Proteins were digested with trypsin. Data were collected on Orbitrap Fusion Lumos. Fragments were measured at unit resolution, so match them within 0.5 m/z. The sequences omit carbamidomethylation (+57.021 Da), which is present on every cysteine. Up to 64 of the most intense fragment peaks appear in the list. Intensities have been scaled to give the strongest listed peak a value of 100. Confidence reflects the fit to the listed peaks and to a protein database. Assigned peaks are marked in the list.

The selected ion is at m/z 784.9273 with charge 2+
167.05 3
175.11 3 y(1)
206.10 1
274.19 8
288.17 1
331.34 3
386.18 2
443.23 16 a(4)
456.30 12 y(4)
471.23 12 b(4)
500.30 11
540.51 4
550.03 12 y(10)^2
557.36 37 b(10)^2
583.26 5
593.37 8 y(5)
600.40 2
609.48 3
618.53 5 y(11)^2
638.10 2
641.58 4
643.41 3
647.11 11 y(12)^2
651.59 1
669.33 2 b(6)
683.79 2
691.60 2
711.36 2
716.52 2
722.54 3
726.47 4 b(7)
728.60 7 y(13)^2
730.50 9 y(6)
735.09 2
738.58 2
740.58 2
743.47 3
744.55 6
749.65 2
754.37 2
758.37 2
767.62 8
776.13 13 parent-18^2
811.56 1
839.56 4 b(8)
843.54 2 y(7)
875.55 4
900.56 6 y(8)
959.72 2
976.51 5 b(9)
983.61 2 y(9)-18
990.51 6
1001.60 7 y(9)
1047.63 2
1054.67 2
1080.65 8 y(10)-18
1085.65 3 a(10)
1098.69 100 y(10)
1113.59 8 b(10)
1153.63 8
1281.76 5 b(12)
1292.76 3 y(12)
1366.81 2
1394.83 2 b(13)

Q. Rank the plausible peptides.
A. LYGHPTGIHHPALR - 0.99

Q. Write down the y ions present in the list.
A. y1, y4, y5, y6, y7, y8, y9, y10, y11, y12 and y13.

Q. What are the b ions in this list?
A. b4, b6, b7, b8, b9, b10, b12 and b13.